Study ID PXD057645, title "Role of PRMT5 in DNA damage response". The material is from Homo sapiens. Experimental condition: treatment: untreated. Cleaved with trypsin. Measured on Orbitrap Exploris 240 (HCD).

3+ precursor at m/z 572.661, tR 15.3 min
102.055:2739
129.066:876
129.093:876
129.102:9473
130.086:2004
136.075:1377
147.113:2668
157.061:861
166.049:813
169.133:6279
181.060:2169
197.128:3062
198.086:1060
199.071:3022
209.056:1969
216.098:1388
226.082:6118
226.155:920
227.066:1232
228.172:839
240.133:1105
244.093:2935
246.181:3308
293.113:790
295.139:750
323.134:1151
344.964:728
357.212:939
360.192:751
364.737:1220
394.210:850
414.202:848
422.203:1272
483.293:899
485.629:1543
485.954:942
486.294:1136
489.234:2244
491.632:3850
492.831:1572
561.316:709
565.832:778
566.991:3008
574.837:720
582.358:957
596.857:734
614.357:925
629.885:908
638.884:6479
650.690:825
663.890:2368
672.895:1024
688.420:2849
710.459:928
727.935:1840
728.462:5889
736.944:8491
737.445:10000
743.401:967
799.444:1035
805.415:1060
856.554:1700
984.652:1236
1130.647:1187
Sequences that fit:
* ENPVYEKKPKKEVK (prob. 0.99)
Molecular formula: C78H130N20O23 | Intensity explained: 75% | Species: Homo sapiens | Order taken from the database: E1-N2, Y5-E6, P9-E12
Identified fragments:
- a1, 102.055
- y1-H2O, 129.102
- y1-NH3, 130.086
- imm. Y, 136.075
- y1, 147.113
- internal PV-CO, 169.133
- internal PV, 197.128
- a2, 216.098
- b2-H2O, 226.082
- internal KP, 226.155
- b2-NH3, 227.066
- y2-H2O, 228.172
- b2, 244.093
- y2, 246.181
- internal YE, 293.113
- b3-H2O, 323.134
- y3-H2O, 357.212
- internal PVY, 360.192
- y6 2+, 364.737
- b4-H2O, 422.203
- internal EKKP, 483.293
- y4-NH3, 486.294
- internal PVYE, 489.234
- y12 3+, 491.632
- y8 2+, 492.831
- internal PKKEV, 582.358
- y10-H2O 2+, 629.885
- y10 2+, 638.884
- y11 2+, 688.420
- y6-H2O, 710.459
- y12-H2O 2+, 727.935
- y6, 728.462
- y12 2+, 736.944
- y12 2+ isotope, 737.445
- y7, 856.554
- y8, 984.652